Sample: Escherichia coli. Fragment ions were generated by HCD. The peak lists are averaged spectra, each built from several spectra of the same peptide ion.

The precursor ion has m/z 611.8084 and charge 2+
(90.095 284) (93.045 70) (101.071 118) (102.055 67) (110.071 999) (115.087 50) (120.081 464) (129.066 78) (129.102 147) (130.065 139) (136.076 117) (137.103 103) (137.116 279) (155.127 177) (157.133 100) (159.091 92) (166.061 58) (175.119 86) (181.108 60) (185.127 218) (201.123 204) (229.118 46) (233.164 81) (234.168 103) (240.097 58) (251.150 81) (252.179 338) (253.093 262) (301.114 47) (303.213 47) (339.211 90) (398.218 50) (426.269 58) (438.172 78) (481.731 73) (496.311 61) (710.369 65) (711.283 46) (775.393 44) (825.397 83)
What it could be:
* FLHDGQWSPK(+8.01) | 0.99
Calculated mass: 1221.6022 Da
Explained intensity: 62%
Source protein: Threonine synthase (thrC, P00934)
Residues: 282-291
Explained peaks:
(90.095 284)[n/a] (93.045 70)[n/a] (101.071 118)[imm. Q] (102.055 67)[n/a] (110.071 999)[imm. H] (115.087 50)[n/a] (120.081 464)[imm. F] (129.066 78)[n/a] (129.102 147)[n/a] (130.065 139)[n/a] (136.076 117)[n/a] (137.103 103)[n/a] (137.116 279)[y1-H2O] (155.127 177)[y1] (157.133 100)[n/a] (159.091 92)[imm. W] (166.061 58)[n/a] (175.119 86)[n/a] (181.108 60)[n/a] (185.127 218)[n/a] (201.123 204)[n/a] (229.118 46)[n/a] (233.164 81)[a2] (234.168 103)[y2-H2O] (240.097 58)[n/a] (251.150 81)[LH internal] (252.179 338)[y2] (253.093 262)[HD internal] (301.114 47)[DGQ internal] (303.213 47)[n/a] (339.211 90)[y3] (398.218 50)[b3] (426.269 58)[n/a] (438.172 78)[HDGQ internal] (481.731 73)[y8^2+] (496.311 61)[n/a] (710.369 65)[y6] (711.283 46)[n/a] (775.393 44)[n/a] (825.397 83)[y7]